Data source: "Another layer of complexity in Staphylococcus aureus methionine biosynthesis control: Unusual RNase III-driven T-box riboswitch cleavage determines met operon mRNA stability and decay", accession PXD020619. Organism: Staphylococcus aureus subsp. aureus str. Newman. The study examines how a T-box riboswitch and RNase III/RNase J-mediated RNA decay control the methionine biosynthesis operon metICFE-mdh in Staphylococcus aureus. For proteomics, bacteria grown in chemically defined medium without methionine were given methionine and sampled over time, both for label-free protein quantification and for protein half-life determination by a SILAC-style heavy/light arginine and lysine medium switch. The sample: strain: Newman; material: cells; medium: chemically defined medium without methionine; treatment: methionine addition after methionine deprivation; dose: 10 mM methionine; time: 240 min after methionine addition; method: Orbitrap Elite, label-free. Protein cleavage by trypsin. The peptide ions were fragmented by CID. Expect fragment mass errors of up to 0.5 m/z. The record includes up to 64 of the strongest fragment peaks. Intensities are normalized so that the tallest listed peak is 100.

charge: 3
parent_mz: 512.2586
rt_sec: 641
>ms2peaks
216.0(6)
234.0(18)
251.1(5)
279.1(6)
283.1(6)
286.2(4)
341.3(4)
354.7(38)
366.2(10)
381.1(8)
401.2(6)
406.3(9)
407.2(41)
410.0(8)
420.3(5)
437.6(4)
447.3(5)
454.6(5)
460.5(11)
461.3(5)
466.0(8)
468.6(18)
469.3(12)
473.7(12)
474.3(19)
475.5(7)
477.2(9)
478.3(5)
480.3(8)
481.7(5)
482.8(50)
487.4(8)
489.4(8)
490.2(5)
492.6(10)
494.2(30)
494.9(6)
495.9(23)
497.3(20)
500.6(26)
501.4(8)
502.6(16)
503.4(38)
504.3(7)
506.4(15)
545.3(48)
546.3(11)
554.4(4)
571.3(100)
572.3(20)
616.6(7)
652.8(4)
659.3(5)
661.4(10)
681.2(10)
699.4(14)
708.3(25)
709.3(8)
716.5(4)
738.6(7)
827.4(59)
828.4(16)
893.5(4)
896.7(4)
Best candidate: [Carbamidomethyl]-RPYAPGQHGPNQR
Confidence: fair
Identified fragments: 283.1: a2; 354.7: y6++; 447.3: y8++; 473.7: b8-H2O++; 482.8: b8++; 495.9: y9++; 497.3: y4-NH3; 506.4: precursor-H2O+++; 545.3: b4; 546.3: b4 isotope; 571.3: y5; 572.3: y5 isotope; 661.4: y12++; 699.4: b6; 708.3: y6; 709.3: y6 isotope; 827.4: b7; 828.4: b7 isotope; 893.5: y8